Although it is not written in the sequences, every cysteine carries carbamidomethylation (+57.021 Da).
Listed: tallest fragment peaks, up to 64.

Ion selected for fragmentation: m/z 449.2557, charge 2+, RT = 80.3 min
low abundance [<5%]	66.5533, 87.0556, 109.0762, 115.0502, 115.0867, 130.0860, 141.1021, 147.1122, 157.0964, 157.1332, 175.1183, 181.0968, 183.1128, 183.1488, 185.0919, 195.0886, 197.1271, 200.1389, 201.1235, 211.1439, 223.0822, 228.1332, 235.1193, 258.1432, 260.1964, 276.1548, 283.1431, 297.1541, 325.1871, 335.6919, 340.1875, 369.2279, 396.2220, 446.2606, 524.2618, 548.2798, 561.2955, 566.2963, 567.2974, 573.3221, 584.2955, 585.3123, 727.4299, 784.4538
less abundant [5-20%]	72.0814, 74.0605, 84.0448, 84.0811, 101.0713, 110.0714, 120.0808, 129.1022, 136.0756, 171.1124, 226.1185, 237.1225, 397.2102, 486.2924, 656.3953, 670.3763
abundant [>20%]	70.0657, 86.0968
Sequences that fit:
* [Carbamyl]-ALPSPIEK (confidence 0.90)
Modifications: carbamylation on the N-terminus
Precursor error: +0.1 ppm
Intensity explained: 60%
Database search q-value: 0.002
Precursor neutral mass: 896.497 Da
Order taken from the database: P5-I6
Ions assigned: 70.0657 [imm P], 84.0448 [imm E-H2O], 84.0811 [imm K-NH3], 86.0968 [imm L/I], 87.0556 [a1+], 115.0502 [b1+], 129.1022 [y1-H2O+], 130.0860 [y1-NH3+], 147.1122 [y1+], 157.0964 [internal PS-CO], 183.1488 [internal LP-CO], 185.0919 [internal PS], 200.1389 [a2+], 211.1439 [internal LP], 228.1332 [b2+], 258.1432 [y2-H2O+], 276.1548 [y2+], 325.1871 [b3+], 335.6919 [y6++], 340.1875 [internal PIE], 486.2924 [y4+], 573.3221 [y5+], 670.3763 [y6+]

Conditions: Peptides were generated by digestion with trypsin. Mass spectrometer used: Q Exactive Plus.